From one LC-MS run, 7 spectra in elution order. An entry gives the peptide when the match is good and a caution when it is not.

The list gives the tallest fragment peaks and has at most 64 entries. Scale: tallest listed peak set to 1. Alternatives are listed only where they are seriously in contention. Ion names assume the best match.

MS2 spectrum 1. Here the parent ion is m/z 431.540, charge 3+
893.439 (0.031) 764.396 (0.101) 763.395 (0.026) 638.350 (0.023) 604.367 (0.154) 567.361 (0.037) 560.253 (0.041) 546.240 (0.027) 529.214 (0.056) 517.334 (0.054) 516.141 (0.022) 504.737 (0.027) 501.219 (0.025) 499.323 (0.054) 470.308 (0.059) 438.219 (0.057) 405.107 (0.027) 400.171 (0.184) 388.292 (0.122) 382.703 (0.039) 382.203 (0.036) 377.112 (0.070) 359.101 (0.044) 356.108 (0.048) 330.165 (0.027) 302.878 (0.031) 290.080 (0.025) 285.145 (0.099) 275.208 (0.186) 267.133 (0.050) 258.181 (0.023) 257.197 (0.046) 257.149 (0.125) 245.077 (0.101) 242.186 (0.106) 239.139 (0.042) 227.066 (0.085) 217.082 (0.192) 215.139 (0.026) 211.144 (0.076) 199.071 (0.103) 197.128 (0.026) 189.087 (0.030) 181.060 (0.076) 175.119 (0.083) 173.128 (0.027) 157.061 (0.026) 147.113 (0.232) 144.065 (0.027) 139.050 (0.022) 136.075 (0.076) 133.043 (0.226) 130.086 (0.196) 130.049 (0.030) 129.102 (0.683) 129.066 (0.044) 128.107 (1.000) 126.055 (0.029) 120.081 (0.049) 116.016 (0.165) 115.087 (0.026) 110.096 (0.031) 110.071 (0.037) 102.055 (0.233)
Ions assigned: 147.11 is y(1) +K | 275.21 is y(2) +K | 388.29 is y(3) +L | 517.33 is y(4) +E | 604.37 is y(5) +S | 764.40 is y(6) +C(+57.02) | 382.70 is y(6)++ | 893.44 is y(7) +E | 504.74 is y(8)++ +D | 285.15 is b(2) +(+42.01)-LE | 400.17 is b(3) +D | 529.21 is b(4) +E | 129.10 is y(1)-H2O | 130.09 is y(1)-NH3 | 257.20 is y(2)-H2O | 258.18 is y(2)-NH3 | 499.32 is y(4)-H2O | 438.22 is y(7)-H2O++ | 560.25 is y(9)-H2O++ | 267.13 is b(2)-H2O | 128.11 is a(1) | 257.15 is a(2) | 501.22 is a(4) | 189.09 is int(SE-CO) | 199.07 is int(SE-H2O) | 217.08 is int(SE) | 227.07 is int(ED-H2O) | 242.19 is int(LK) | 245.08 is int(ED) | 290.08 is int(EC(+57.02)) | 330.17 is int(SEL) | 359.10 is int(EC(+57.02)S-H2O) | 377.11 is int(EC(+57.02)S) | 405.11 is int(DEC(+57.02)) | 102.06 is imm. E | 133.04 is imm. C(cam)
Peptide matches:
* (+42.01)-LEDEC(+57.02)SELKK, probability 0.90

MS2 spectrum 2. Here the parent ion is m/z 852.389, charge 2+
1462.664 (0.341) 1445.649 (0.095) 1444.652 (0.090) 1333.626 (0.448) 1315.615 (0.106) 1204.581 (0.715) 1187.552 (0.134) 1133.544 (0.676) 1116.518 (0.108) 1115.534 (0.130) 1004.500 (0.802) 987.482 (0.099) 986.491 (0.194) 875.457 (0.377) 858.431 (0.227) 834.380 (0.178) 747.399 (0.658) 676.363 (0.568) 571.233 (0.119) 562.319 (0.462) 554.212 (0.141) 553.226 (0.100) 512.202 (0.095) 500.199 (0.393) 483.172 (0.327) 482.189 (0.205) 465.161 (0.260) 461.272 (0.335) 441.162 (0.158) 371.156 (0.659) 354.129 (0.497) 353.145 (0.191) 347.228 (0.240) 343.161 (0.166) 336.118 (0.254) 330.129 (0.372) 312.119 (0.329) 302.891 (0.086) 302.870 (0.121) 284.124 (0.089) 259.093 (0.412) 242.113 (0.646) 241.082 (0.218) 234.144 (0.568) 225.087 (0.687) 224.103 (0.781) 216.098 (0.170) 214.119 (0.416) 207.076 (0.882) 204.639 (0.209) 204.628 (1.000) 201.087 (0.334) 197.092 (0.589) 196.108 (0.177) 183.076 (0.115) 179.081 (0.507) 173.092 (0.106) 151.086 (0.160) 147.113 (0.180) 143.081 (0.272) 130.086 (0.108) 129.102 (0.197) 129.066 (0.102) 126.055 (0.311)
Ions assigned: -
Peptide matches: unknown

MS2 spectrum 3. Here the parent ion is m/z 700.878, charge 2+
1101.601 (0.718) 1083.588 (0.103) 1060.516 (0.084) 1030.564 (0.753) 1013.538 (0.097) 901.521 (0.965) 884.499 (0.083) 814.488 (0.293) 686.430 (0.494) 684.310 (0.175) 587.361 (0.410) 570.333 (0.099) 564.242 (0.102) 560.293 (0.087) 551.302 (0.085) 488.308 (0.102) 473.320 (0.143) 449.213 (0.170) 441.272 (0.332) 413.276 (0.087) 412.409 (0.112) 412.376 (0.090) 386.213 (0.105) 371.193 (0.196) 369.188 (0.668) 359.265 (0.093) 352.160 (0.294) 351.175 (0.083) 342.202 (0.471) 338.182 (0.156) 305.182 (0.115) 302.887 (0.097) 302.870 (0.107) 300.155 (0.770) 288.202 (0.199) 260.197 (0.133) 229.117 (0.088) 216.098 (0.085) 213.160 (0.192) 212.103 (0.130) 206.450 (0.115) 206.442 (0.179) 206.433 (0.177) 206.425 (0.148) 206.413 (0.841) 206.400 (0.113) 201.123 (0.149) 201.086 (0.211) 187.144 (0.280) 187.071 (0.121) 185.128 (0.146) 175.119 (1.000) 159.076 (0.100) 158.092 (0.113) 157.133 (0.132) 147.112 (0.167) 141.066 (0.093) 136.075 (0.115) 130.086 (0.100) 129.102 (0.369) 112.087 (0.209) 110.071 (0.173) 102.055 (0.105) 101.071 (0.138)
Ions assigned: 175.12 is y(1) +R | 288.20 is y(2) +L | 473.32 is y(3) +K(+57.02) | 587.36 is y(4) +N | 686.43 is y(5) +V | 814.49 is y(6) +Q | 901.52 is y(7) +S | 1030.56 is y(8) +E | 1101.60 is y(9) +A | 551.30 is y(9)++ | 187.07 is b(2) +AD | 300.16 is b(3) +I | 371.19 is b(4) +A | 158.09 is y(1)-NH3 | 570.33 is y(4)-NH3 | 884.50 is y(7)-NH3 | 1013.54 is y(8)-NH3 | 1083.59 is y(9)-H2O | 159.08 is a(2) | 157.13 is int(IA-CO) | 185.13 is int(IA) | 201.09 is int(AE) | 201.12 is int(DI-CO) | 216.10 is int(SQ) | 229.12 is int(DI) | 101.07 is imm. Q | 102.06 is imm. E | 112.09 is imm. R-NH3
Peptide matches:
* ADIAESQVNK(+57.02)LR, probability 0.90

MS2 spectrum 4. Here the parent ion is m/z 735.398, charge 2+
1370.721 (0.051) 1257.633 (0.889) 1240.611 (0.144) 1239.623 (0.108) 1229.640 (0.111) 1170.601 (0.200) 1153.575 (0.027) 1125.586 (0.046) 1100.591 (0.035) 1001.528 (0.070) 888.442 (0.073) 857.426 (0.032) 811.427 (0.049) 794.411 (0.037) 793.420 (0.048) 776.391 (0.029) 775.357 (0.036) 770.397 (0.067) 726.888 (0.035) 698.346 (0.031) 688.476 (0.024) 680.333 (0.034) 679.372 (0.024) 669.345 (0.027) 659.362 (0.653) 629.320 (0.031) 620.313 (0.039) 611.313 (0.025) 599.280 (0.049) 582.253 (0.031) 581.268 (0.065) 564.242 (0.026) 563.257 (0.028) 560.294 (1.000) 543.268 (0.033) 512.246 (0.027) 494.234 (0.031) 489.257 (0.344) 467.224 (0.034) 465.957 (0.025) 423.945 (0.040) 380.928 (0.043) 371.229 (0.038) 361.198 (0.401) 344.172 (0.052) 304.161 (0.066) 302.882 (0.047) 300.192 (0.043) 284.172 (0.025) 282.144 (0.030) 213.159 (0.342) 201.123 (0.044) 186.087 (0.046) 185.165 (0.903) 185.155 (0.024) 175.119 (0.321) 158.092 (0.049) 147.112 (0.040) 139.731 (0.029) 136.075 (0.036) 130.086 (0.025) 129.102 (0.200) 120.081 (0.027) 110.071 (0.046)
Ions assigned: 175.12 is y(1) +R | 361.20 is y(2) +W | 489.26 is y(3) +Q | 560.29 is y(4) +A | 659.36 is y(5) +V | 770.40 is y(6) +E(-18.01) | 857.43 is y(7) +S | 1170.60 is y(10) +KAN | 1257.63 is y(11) +S | 629.32 is y(11)++ | 1370.72 is y(12) +L | 213.16 is b(2) +VL | 300.19 is b(3) +S | 811.43 is b(8) | 158.09 is y(1)-NH3 | 344.17 is y(2)-NH3 | 543.27 is y(4)-NH3 | 1153.58 is y(10)-NH3 | 1239.62 is y(11)-H2O | 1240.61 is y(11)-NH3 | 620.31 is y(11)-H2O++ | 793.42 is b(8)-H2O | 794.41 is b(8)-NH3 | 185.17 is a(2) | 726.89 is parent-NH3++ | 186.09 is int(AN) | 201.12 is int(LS) | 282.14 is int(E(-18.01)VA)
Peptide matches:
* VLSKANSE(-18.01)VAQWR, probability 0.85
* VLSKANS(-18.01)EVAQWR, probability 0.05

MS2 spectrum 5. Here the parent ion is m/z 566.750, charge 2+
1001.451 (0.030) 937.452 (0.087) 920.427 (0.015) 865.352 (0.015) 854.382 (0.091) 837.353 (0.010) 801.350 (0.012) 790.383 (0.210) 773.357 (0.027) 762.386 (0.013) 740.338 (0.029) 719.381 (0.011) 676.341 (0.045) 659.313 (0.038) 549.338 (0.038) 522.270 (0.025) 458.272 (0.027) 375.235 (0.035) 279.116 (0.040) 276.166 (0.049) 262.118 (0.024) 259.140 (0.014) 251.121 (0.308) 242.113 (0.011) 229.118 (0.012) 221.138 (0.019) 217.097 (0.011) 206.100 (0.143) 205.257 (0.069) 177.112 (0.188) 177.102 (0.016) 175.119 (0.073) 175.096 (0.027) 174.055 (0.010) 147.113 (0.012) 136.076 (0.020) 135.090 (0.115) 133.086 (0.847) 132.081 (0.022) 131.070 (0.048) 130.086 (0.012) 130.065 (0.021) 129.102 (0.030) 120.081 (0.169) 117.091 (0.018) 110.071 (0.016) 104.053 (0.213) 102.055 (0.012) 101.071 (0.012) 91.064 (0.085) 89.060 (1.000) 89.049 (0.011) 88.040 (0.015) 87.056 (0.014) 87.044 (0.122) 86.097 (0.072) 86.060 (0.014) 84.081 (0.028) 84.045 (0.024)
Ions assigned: 175.12 is y(1) +R | 276.17 is y(2) +T | 375.24 is y(3) +V | 522.27 is y(4) +M(+15.99) | 740.34 is y(5) +W(+31.99) | 854.38 is y(6) +N | 1001.45 is y(7) +F | 279.12 is b(2) +MF | 259.14 is y(2)-NH3 | 458.27 is y(4)-CH4SO | 676.34 is y(5)-CH4SO | 790.38 is y(6)-CH4SO | 837.35 is y(6)-NH3 | 937.45 is y(7)-CH4SO | 251.12 is a(2) | 87.06 is imm. N | 104.05 is imm. M | 120.08 is imm. F
Peptide matches:
* MFNW(+31.99)M(+15.99)VTR, probability 0.75

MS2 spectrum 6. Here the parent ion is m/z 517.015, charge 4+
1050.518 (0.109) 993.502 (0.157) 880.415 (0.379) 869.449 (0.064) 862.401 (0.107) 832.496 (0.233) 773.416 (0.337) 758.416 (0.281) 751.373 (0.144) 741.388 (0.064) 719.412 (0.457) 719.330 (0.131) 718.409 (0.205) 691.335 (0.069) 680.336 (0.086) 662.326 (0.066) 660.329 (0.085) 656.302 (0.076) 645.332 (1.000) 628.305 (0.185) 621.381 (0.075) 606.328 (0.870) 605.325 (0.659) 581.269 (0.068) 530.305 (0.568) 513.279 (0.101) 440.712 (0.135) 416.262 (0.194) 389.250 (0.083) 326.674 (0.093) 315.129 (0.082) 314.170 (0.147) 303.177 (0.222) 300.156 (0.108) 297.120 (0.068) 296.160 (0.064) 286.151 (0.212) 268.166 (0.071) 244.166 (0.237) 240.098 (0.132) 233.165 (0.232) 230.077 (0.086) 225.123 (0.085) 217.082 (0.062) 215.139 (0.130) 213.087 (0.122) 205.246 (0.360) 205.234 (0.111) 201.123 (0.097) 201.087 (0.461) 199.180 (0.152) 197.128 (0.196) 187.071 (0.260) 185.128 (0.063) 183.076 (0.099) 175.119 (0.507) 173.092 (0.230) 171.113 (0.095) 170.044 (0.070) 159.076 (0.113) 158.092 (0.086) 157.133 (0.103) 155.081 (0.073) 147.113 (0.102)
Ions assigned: 175.12 is y(1) +R | 303.18 is y(2) +Q | 416.26 is y(3) +L | 530.31 is y(4) +N | 645.33 is y(5) +D | 758.42 is y(6) +I | 171.11 is b(1) +(+42.01)-K | 581.27 is b(5) | 680.34 is b(6) +V | 751.37 is b(7) +A | 880.42 is b(8) +E | 440.71 is b(8)++ | 993.50 is b(9) +L | 1050.52 is b(10) +G | 158.09 is y(1)-NH3 | 286.15 is y(2)-NH3 | 513.28 is y(4)-NH3 | 628.31 is y(5)-NH3 | 741.39 is y(6)-NH3 | 869.45 is y(7)-NH3 | 662.33 is b(6)-H2O | 862.40 is b(8)-H2O | 296.16 is int(AEL-H2O) | 297.12 is int(GEQ-H2O) | 300.16 is int(VAE) | 314.17 is int(AEL) | 315.13 is int(GEQ)
Peptide matches:
* (+42.01)-KHADSVAELGEQIDNLQR, probability 0.85

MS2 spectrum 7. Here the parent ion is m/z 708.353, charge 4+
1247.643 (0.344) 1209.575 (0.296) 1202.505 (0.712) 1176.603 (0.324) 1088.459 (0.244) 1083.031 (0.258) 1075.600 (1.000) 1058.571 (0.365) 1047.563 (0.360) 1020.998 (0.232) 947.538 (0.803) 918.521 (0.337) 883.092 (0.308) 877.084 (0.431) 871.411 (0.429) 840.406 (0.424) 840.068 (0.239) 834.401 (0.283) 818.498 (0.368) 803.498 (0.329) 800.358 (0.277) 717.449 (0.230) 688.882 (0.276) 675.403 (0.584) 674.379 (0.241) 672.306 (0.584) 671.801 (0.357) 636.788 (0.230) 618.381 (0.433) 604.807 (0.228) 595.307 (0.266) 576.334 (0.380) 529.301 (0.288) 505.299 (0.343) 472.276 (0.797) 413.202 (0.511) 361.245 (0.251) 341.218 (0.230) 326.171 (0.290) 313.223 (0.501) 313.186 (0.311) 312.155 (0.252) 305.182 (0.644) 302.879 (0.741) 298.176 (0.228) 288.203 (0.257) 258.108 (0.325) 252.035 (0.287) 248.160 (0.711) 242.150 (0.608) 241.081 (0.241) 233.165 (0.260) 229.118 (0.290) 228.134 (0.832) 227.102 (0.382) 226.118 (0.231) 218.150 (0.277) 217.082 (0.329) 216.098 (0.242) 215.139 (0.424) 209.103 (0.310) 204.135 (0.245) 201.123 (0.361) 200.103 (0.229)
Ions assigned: 248.16 is y(2) +TK | 361.25 is y(3) +L | 576.33 is y(5) +NT | 675.40 is y(6) +V | 803.50 is y(7) +K | 918.52 is y(8) +D | 1047.56 is y(9) +E | 1176.60 is y(10) +E | 1247.64 is y(11) +A | 840.07 is y(22)+++ | 313.19 is b(3) +ALQ | 672.31 is b(6) +E(+21.98)AH | 800.36 is b(7) +Q | 671.80 is b(12)++ | 840.41 is y(22)+++ isotope
Peptide matches:
* ALQEAHQQALDDLQAEEDKVNTLTK with a sodium ion in place of a proton (+21.982 Da); the site is not settled, probability 0.90

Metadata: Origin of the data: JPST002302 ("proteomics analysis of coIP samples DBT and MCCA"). Derived from Mus musculus. Co-immunoprecipitation proteomics from mouse hearts to examine interaction partners of BCKDH complex component DBT and of MCCA in wild type versus mitolnc-deficient mice. Specific antibody pull-downs are compared with IgG control pull-downs, with three biological replicates per group, each analysed as several runs. Experimental condition: genotype: wild type; treatment: IgG control pull-down. Digested with trypsin. The peptide ions were fragmented by HCD; the mass spectrometer was Q Exactive.